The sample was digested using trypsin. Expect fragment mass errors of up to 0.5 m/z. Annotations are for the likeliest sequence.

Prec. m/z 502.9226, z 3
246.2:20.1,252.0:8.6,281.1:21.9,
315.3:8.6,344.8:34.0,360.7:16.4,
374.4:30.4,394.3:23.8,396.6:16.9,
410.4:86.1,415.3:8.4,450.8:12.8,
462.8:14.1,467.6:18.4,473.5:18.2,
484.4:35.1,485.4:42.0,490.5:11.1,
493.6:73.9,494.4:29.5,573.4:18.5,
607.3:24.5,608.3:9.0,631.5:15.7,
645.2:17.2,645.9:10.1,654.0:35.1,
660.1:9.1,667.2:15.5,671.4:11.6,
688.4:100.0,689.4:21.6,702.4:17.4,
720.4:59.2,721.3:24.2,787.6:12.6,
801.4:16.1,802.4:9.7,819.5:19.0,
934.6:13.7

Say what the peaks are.
m/z 246.2: y(2)+
m/z 374.4: y(3)+
m/z 573.4: y(5)+
m/z 688.4: y(6)+
m/z 344.8: y(6)++
m/z 787.6: y(7)+
m/z 394.3: y(7)++
m/z 450.8: y(8)++
m/z 654.0: y(11)++
m/z 607.3: b(5)+
m/z 720.4: b(6)+
m/z 360.7: b(6)++
m/z 819.5: b(7)+
m/z 410.4: b(7)++
m/z 934.6: b(8)+
m/z 631.5: b(11)++
m/z 667.2: b(12)++
m/z 484.4: y(4)-H2O+
m/z 702.4: b(6)-H2O+
m/z 608.3: b(5)+ M+1
m/z 689.4: y(6)+ M+1
m/z 721.3: b(6)+ M+1

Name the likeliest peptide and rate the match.
TVDYQLVDAQQAR
Confidence in the match: very high, 99%

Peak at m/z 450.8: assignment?
m/z 450.8 is y(8)++: the last 8 residues (LVDAQQAR), charge 2+.